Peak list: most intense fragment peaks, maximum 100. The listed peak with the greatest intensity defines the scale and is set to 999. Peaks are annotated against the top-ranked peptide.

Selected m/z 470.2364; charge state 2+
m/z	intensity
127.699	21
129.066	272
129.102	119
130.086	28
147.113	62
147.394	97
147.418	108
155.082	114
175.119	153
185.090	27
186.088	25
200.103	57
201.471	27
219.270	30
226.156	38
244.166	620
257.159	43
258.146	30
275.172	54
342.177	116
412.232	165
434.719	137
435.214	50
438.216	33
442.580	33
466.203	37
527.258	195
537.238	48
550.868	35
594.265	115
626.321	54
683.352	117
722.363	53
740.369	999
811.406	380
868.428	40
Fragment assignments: y1 at 147.113, y2 at 275.172, y3 at 412.232, y4 at 527.258, y5 at 626.321, y6 at 683.352, y6^2+ at 342.177, y7 at 740.369, y8 at 811.406, y9 at 868.428, y9^2+ at 434.719, b2 at 129.066, b3 at 200.103, y1-H2O at 129.102, y1-NH3 at 130.086, y2-H2O at 257.159, y2-NH3 at 258.146, y7-H2O at 722.363, internal GAG at 186.088
Best match: AGAGGVDHQK (0.99)
PTMs: none; Explained intensity: 65%; Bonds covered: 9 of 9; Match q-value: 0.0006; Stretches of unproven order: none

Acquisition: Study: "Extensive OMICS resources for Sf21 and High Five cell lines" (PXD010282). Species listed for the study: Spodoptera frugiperda and Trichoplusia ni. The sample: strain: High Five; material: cells; extract: tryptic peptides, high pH reversed-phase prefractionated; method: MaxQuant Andromeda peak list, HCD FTMS. The digestion used trypsin. Fragments with a clear isotope pattern were recalculated as singly charged ions.